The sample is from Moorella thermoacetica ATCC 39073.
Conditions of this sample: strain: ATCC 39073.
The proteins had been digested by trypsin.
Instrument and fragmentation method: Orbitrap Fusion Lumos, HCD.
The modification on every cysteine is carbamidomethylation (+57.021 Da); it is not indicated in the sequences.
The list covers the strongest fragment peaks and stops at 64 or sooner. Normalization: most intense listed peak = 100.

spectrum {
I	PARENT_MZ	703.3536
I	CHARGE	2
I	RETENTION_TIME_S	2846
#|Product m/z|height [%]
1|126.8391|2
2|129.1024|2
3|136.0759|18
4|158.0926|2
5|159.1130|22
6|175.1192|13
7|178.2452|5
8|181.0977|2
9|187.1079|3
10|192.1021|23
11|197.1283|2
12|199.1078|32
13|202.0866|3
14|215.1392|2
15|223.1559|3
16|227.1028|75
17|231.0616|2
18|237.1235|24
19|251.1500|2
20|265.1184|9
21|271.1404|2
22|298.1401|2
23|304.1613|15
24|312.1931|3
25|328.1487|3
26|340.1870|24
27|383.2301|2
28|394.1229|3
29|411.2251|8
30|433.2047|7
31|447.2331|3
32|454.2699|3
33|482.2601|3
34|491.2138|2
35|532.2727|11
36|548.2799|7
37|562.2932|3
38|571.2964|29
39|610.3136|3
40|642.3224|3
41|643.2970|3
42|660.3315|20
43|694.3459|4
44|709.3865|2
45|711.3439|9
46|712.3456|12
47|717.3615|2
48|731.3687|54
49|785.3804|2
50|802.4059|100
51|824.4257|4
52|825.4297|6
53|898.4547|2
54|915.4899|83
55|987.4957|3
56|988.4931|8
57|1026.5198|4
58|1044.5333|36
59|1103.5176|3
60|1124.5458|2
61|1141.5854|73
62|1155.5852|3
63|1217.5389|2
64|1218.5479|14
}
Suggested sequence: YTPEIAAQVEER
Est. probability: 99%
Also possible: n/a
PTMs: none
Calculated mass: 1404.6885 Da
Matched intensity: 79%
Backbone bonds with an ion: 10 of 11
Measured neutral mass: 1404.693 Da
Specificity: one end was not made by the enzyme
Residues whose order the peaks leave open: Y1-T2
Annotated peaks: 802.4059 [y7], 915.4899 [y8], 227.1028 [int(PE)], 1141.5854 [y10], 731.3687 [y6], 1044.5333 [y9], 199.1078 [int(TP)], 571.2964 [y10^2], 340.1870 [int(PEI)], 237.1235 [a2], 660.3315 [y5], 136.0759 [imm(Y)], 304.1613 [y2], 175.1192 [y1], 532.2727 [y4], 265.1184 [b2], 411.2251 [int(PEIA)], 433.2047 [y3], 1026.5198 [y9-H2O], 694.3459 [precursor-H2O^2], 482.2601 [int(PEIAA)], 562.2932 [y10-H2O^2], 328.1487 [int(TPE)], 642.3224 [y5-H2O], 785.3804 [y7-NH3], 271.1404 [int(AAQ)], 491.2138 [b4], 158.0926 [y1-NH3], 181.0977 [int(TP-H2O)]